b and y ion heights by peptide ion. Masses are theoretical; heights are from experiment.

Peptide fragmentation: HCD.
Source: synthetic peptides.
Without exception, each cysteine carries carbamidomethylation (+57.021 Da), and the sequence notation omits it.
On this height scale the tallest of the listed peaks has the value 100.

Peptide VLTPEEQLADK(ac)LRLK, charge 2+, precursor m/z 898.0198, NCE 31
m/z:147.113, i:1, annotation:y1
m/z:213.160, i:24, annotation:b2
m/z:260.197, i:2, annotation:y2
m/z:314.207, i:8, annotation:b3
m/z:416.298, i:6, annotation:y3
m/z:529.382, i:3, annotation:y4
m/z:628.372, i:9, annotation:y10++
m/z:692.893, i:2, annotation:y11++
m/z:699.488, i:14, annotation:y5
m/z:741.420, i:100, annotation:y12++
m/z:791.944, i:36, annotation:y13++
m/z:814.515, i:9, annotation:y6
m/z:848.486, i:2, annotation:y14++
m/z:885.552, i:25, annotation:y7
m/z:998.636, i:15, annotation:y8
m/z:1126.694, i:10, annotation:y9
m/z:1255.737, i:9, annotation:y10
m/z:1384.779, i:6, annotation:y11
m/z:1481.832, i:38, annotation:y12
m/z:1582.880, i:7, annotation:y13

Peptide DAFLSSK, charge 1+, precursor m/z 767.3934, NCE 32
m/z:147.113, i:10, annotation:y1
m/z:187.071, i:14, annotation:b2
m/z:234.145, i:27, annotation:y2
m/z:321.177, i:63, annotation:y3
m/z:334.140, i:100, annotation:b3
m/z:434.261, i:36, annotation:y4
m/z:447.224, i:17, annotation:b4
m/z:534.256, i:8, annotation:b5
m/z:581.329, i:17, annotation:y5
m/z:652.366, i:10, annotation:y6

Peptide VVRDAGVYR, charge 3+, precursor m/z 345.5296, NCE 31
m/z:175.119, i:43, annotation:y1
m/z:235.640, i:2, annotation:b4++
m/z:338.182, i:30, annotation:y2
m/z:418.722, i:26, annotation:y7++
m/z:437.251, i:6, annotation:y3
m/z:468.257, i:100, annotation:y8++
m/z:470.272, i:4, annotation:b4
m/z:494.272, i:12, annotation:y4
m/z:541.309, i:2, annotation:b5
m/z:565.309, i:8, annotation:y5
m/z:598.331, i:25, annotation:b6
m/z:680.336, i:9, annotation:y6

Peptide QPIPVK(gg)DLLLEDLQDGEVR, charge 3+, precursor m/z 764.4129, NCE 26
m/z:175.119, i:11, annotation:y1
m/z:226.119, i:5, annotation:b2
m/z:274.187, i:19, annotation:y2
m/z:339.203, i:24, annotation:b3
m/z:352.172, i:7, annotation:y6++
m/z:403.230, i:3, annotation:y3
m/z:408.714, i:7, annotation:y7++
m/z:460.251, i:38, annotation:y4
m/z:466.228, i:3, annotation:y8++
m/z:503.290, i:3, annotation:b8++
m/z:530.749, i:8, annotation:y9++
m/z:535.324, i:4, annotation:b5
m/z:559.832, i:6, annotation:b9++
m/z:575.278, i:69, annotation:y5
m/z:587.291, i:23, annotation:y10++
m/z:616.374, i:6, annotation:b10++
m/z:643.833, i:6, annotation:y11++
m/z:680.895, i:4, annotation:b11++
m/z:700.375, i:3, annotation:y12++
m/z:703.337, i:100, annotation:y6
m/z:738.409, i:7, annotation:b12++
m/z:794.951, i:4, annotation:b13++
m/z:816.421, i:39, annotation:y7
m/z:858.980, i:2, annotation:b14++
m/z:878.957, i:13, annotation:y14++
m/z:892.489, i:1, annotation:b7
m/z:916.494, i:1, annotation:b15++
m/z:928.492, i:2, annotation:y15++
m/z:931.448, i:72, annotation:y8
m/z:977.018, i:49, annotation:y16++
m/z:1005.573, i:3, annotation:b8
m/z:1033.560, i:7, annotation:y17++
m/z:1060.491, i:78, annotation:y9
m/z:1082.086, i:1, annotation:y18++
m/z:1118.657, i:3, annotation:b9
m/z:1173.575, i:44, annotation:y10
m/z:1231.741, i:1, annotation:b10
m/z:1286.659, i:10, annotation:y11
m/z:1399.743, i:1, annotation:y12
m/z:1514.770, i:1, annotation:y13

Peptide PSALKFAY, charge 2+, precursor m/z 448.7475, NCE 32
m/z:182.081, i:100, annotation:y1
m/z:185.092, i:60, annotation:b2
m/z:253.118, i:34, annotation:y2
m/z:256.129, i:58, annotation:b3
m/z:322.692, i:11, annotation:b6++
m/z:358.211, i:20, annotation:b7++
m/z:369.213, i:40, annotation:b4
m/z:400.187, i:8, annotation:y3
m/z:497.308, i:14, annotation:b5
m/z:528.282, i:66, annotation:y4
m/z:641.366, i:23, annotation:y5
m/z:644.377, i:11, annotation:b6
m/z:712.403, i:25, annotation:y6
m/z:715.414, i:14, annotation:b7
m/z:799.435, i:58, annotation:y7

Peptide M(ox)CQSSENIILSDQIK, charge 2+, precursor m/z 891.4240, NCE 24
m/z:147.113, i:7, annotation:y1
m/z:260.197, i:10, annotation:y2
m/z:308.073, i:70, annotation:b2
m/z:388.255, i:10, annotation:y3
m/z:436.132, i:48, annotation:b3
m/z:503.282, i:18, annotation:y4
m/z:523.164, i:29, annotation:b4
m/z:590.314, i:93, annotation:y5
m/z:610.196, i:4, annotation:b5
m/z:703.398, i:97, annotation:y6
m/z:737.891, i:7, annotation:y13++
m/z:739.239, i:10, annotation:b6
m/z:816.483, i:100, annotation:y7
m/z:817.906, i:11, annotation:y14++
m/z:853.281, i:14, annotation:b7
m/z:929.567, i:24, annotation:y8
m/z:966.366, i:43, annotation:b8
m/z:1043.609, i:43, annotation:y9
m/z:1079.450, i:35, annotation:b9
m/z:1172.652, i:28, annotation:y10
m/z:1192.534, i:23, annotation:b10
m/z:1259.684, i:52, annotation:y11
m/z:1279.566, i:6, annotation:b11
m/z:1346.716, i:74, annotation:y12
m/z:1394.593, i:4, annotation:b12
m/z:1474.775, i:36, annotation:y13
m/z:1522.651, i:5, annotation:b13
m/z:1634.805, i:6, annotation:y14